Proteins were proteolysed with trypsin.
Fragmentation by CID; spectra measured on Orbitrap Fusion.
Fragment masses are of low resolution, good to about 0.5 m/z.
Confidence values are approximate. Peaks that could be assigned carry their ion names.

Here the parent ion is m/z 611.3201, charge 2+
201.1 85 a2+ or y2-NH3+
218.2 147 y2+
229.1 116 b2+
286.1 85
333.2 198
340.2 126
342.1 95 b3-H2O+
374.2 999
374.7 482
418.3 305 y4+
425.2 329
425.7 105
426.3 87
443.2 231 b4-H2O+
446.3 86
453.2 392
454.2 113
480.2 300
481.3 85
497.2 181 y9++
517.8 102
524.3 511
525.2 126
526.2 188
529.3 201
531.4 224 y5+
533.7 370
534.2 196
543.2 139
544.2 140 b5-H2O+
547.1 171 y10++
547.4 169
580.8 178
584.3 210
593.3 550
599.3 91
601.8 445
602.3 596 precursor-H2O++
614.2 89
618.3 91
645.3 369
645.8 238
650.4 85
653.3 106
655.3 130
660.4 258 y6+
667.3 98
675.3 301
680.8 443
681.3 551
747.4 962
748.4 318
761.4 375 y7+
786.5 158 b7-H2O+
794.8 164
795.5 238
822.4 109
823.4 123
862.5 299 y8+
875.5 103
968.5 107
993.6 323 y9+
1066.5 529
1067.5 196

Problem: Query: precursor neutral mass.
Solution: 1220.626 Da, which is the difference m/z − 1.00728 multiplied by 2.

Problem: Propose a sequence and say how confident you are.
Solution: EVMTTELTVAK
ID confidence: very high, 99%

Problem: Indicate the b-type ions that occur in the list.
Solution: b2.

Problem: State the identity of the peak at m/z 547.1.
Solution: Identity of m/z 547.1: y10++ - the last 10 residues (VMTTELTVAK), charge 2+.

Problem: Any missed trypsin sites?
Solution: None.